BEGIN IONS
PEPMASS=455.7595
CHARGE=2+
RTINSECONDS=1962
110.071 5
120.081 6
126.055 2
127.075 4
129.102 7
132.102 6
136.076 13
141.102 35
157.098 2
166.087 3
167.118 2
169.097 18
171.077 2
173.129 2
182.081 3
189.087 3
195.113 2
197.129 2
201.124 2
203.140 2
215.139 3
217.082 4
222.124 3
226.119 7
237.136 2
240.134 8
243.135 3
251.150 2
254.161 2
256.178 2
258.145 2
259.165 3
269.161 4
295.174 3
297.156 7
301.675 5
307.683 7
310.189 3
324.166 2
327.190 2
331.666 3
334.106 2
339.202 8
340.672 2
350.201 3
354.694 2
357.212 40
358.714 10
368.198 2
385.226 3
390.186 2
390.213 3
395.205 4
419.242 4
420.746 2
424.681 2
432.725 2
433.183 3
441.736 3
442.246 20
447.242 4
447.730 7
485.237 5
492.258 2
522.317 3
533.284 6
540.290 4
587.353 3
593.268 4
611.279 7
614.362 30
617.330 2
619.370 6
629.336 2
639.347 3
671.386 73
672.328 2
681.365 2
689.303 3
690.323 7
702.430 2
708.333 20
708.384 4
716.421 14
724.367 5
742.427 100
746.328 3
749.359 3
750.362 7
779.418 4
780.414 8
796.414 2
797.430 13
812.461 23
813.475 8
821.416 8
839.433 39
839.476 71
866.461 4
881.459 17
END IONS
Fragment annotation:
- 132.102: y1 +L
- 203.140: y2 +A
- 614.362: y6
- 307.683: y6²⁺
- 671.386: y7 +G
- 742.427: y8 +A
- 839.476: y9 +P
- 169.097: b2 +AP
- 240.134: b3 +A
- 297.156: b4 +G
- 708.384: b8
- 354.694: b8²⁺
- 779.418: b9 +A
- 390.213: b9²⁺
- 327.190: y7-H2O²⁺
- 222.124: b3-H2O
- 141.102: a2
- 269.161: a4
- 447.242: precursor-NH3²⁺
- 226.119: internal PAG
Possible sequences:
  APAGPARSAL (0.99)
Modified residues: none | Calculated monoisotopic mass: 909.5032 Da | Precursor mass error: +1.4 ppm | Explained intensity: 46% | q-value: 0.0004

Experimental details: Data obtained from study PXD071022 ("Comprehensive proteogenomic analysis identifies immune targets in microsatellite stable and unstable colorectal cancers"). The analysed material came from Homo sapiens. Experimental condition: material: primary tumor tissue (colon); clinical group: colorectal adenocarcinoma; extract: HLA class I peptides (W6/32 immunoprecipitation). Measurement was carried out with no protease digestion. Spectra from Orbitrap Ascend.